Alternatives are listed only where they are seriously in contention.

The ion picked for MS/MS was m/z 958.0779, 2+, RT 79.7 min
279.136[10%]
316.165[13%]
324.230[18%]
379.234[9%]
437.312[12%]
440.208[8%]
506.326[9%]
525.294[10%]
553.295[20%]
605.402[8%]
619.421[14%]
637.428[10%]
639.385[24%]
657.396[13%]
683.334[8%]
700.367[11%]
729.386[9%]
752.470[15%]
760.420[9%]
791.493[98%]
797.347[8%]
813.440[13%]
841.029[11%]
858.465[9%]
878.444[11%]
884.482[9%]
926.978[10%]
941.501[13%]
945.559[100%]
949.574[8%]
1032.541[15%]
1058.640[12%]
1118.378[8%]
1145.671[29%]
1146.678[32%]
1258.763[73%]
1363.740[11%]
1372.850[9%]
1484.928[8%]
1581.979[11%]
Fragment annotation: 945.559 -> y9, 1058.640 -> y10 +L, 1145.671 -> y11 +S, 1258.763 -> y12 +L, 1484.928 -> y14 +LI, 1581.979 -> y15 +P, 791.493 -> y15^2, 841.029 -> y16^2 +V, 657.396 -> b6, 316.165 -> b3-H2O, 639.385 -> b6-H2O, 752.470 -> b7-H2O, 324.230 -> int PLI, 437.312 -> int PLIL, 637.428 -> int PLILSL, 1146.678 -> y11+i
Best hit: FSVPLILSLPSTVISLTK
Probability: 0.90
PTMs: none; Molecular formula: C91H155N19O25; Calculated monoisotopic mass: 1914.1442 Da; Intensity explained: 66%; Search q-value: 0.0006

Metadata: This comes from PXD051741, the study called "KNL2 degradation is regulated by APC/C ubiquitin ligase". The sample under study is from Arabidopsis thaliana. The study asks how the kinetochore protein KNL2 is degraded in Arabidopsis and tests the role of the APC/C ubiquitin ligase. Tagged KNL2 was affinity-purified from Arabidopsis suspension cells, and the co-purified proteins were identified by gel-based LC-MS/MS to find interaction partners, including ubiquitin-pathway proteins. Experimental condition: extract: IgG bead affinity purification, in-gel tryptic digest. enzyme=trypsin. Instrument of acquisition: maXis.